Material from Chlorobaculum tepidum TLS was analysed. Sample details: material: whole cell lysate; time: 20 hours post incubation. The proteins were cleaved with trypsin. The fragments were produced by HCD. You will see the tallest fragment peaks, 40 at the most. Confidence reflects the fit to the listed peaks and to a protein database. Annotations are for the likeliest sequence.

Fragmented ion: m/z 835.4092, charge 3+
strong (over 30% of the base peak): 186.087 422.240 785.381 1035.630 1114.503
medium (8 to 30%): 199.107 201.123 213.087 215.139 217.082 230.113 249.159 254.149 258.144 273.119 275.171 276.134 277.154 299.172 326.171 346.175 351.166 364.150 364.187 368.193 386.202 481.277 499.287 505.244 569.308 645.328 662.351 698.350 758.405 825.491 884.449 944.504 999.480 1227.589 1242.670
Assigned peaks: {"y2": 275.171, "y3": 422.240, "y4": 569.308, "y5": 698.350, "y6": 785.381, "y7": 884.449, "y8": 999.480, "y9": 1114.503, "y10": 1227.589, "b2": 186.087, "b3": 299.172, "b4": 386.202, "b5": 499.287, "b6": 662.351, "y2-NH3": 258.144, "b4-H2O": 368.193, "b5-H2O": 481.277, "b6-NH3": 645.328, "b7-NH3": 758.405, "int. IS": 201.123, "int. SE": 217.082, "int. QT": 230.113, "int. LY-CO": 249.159, "int. SGQ": 273.119, "int. FQ": 276.134, "int. LY": 277.154, "int. SLY-H2O": 346.175, "int. SEF": 364.150, "int. SLY": 364.187}
Best hit: ANISLYISGQTELDDVSEFFQK (0.99)
Modifications: none
Calculated monoisotopic mass: 2503.2118 Da
Precursor mass error: -2.4 ppm
Explained intensity: 73%
Bond coverage: 14 of 21
Species: Chlorobaculum tepidum
Order taken from the database: A1-N2, I7-E12, Q21-K22